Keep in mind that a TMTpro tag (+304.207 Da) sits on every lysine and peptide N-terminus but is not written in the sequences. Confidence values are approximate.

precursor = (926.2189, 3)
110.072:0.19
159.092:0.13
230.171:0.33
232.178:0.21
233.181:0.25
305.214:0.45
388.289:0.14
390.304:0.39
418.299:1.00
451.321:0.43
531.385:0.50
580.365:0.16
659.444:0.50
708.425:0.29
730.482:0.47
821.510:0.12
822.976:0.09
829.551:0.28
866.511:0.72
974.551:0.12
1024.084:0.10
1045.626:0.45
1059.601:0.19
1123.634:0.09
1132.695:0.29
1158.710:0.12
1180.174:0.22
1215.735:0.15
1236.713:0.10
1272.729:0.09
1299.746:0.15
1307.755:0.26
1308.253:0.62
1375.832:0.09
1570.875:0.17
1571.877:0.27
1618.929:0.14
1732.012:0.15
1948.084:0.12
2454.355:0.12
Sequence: LLQAVTDLGWSRPTLIQEK, 0.99
PTMs: only the fixed ones; Chemical formula: C114[13C]14H212N28[15N]4O35; Theoretical neutral mass: 2775.6144 Da; Explained intensity: 73%; Backbone bonds with an ion: 14 of 18; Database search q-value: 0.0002; Protein match: Probable ATP-dependent RNA helicase DDX56 (Ddx56, Q9D0R4); Organism: Mus musculus; Neutral mass: 2775.635 Da; Stretches of unproven order: T6-D7, S11-R12, P13-L15
Annotated peaks:
110.072:0.19 [unassigned]
159.092:0.13 [W immonium]
230.171:0.33 [unassigned]
232.178:0.21 [unassigned]
233.181:0.25 [unassigned]
305.214:0.45 [whole tag]
388.289:0.14 [unassigned]
390.304:0.39 [a1]
418.299:1.00 [b1]
451.321:0.43 [y1]
531.385:0.50 [b2]
580.365:0.16 [y2]
659.444:0.50 [b3]
708.425:0.29 [y3]
730.482:0.47 [b4]
821.510:0.12 [y4]
822.976:0.09 [b12²⁺]
829.551:0.28 [b5]
866.511:0.72 [y12²⁺]
974.551:0.12 [y14²⁺]
1024.084:0.10 [y15²⁺]
1045.626:0.45 [b7]
1059.601:0.19 [y16²⁺]
1123.634:0.09 [y17²⁺]
1132.695:0.29 [y7]
1158.710:0.12 [b8]
1180.174:0.22 [y18²⁺]
1215.735:0.15 [b9]
1236.713:0.10 [unassigned]
1272.729:0.09 [unassigned]
1299.746:0.15 [unassigned]
1307.755:0.26 [unassigned]
1308.253:0.62 [unassigned]
1375.832:0.09 [y9]
1570.875:0.17 [unassigned]
1571.877:0.27 [unassigned]
1618.929:0.14 [y11]
1732.012:0.15 [y12]
1948.084:0.12 [y14]
2454.355:0.12 [unassigned]

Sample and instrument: The sample under study is from Mus musculus. Peptides were generated by digestion with trypsin. Acquisition: HCD on Orbitrap Exploris 480.